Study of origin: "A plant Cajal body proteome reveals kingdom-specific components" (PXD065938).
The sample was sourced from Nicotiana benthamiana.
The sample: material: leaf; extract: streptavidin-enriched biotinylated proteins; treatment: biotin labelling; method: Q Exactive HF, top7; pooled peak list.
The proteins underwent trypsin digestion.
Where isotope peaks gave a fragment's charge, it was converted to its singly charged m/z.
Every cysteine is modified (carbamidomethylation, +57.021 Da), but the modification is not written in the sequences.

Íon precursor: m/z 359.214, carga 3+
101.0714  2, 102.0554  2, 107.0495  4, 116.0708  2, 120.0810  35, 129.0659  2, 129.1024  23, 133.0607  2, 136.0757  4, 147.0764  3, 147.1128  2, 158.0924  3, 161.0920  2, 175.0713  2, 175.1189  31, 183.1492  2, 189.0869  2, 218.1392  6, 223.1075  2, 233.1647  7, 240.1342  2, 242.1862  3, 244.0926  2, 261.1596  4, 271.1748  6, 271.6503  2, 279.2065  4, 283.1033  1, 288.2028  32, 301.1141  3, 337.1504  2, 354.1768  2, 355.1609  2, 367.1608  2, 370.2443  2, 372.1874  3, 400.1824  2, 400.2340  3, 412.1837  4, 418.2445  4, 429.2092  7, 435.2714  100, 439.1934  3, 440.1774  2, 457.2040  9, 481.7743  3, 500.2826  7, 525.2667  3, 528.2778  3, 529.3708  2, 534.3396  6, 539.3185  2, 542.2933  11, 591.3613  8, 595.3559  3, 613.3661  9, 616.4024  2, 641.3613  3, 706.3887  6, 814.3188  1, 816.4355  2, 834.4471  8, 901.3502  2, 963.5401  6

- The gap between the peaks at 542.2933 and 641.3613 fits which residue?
  The two peaks differ by 99.0680; this matches valine (V), residue mass 99.0684.

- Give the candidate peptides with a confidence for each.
  IKQDGVFLR
Probability correct: 0.99
Alternatives: nothing close

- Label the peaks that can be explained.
  435.2714 y3, 120.0810 Imm-F, 288.2028 y2, 175.1189 y1, 542.2933 b5, 613.3661 a6, 834.4471 y7, 591.3613 y5, 429.2092 int KQDG, 233.1647 int FL-CO, 706.3887 y6, 218.1392 y3^2+, 534.3396 y4, 271.1748 y2-NH3, 418.2445 y3-NH3, 261.1596 int FL, 641.3613 b6, 158.0924 y1-NH3, 301.1141 int QDG, 372.1874 int KQD, 525.2667 b5-NH3, 481.7743 y8^2+, 242.1862 b2, 816.4355 y7-H2O, 400.1824 int QDGV, 244.0926 int QD, 101.0714 Imm-Q, 370.2443 b3, 271.6503 b5^2+

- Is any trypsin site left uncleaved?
  The chain stayed uncut after K2, which makes 1.

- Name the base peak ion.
  mz=435.2714; ion=y3; description=the last 3 residues (FLR), charge 1+